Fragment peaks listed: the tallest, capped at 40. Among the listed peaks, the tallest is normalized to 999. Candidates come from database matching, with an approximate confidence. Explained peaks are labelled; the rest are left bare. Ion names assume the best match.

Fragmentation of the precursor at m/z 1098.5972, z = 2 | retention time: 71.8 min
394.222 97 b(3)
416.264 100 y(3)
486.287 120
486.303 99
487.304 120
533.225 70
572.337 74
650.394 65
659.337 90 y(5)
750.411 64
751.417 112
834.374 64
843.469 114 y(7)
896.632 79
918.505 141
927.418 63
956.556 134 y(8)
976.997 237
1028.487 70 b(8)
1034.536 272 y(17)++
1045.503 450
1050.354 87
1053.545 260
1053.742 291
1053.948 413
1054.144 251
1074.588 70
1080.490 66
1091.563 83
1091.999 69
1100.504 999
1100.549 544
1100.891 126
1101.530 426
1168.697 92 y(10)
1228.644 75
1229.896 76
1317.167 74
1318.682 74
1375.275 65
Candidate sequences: {"KHQQFETELVLLAQDIQR": "90%"}
Formula: C97H158N28O30 | Monoisotopic mass: 2195.1699 Da | Share of listed intensity explained: 14% | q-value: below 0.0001 | Observed mass: 2195.180 Da | Order taken from the database: H2-Q3, Q4-E8, L9-V10, L12-A13, Q14-D15, I16-R18

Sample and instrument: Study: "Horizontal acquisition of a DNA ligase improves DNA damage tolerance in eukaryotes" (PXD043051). The specimen is from Adineta vaga. Recorded for this sample: material: whole animal soluble protein extract. Proteins were proteolysed with trypsin. What were the spectra measured on? timsTOF Pro.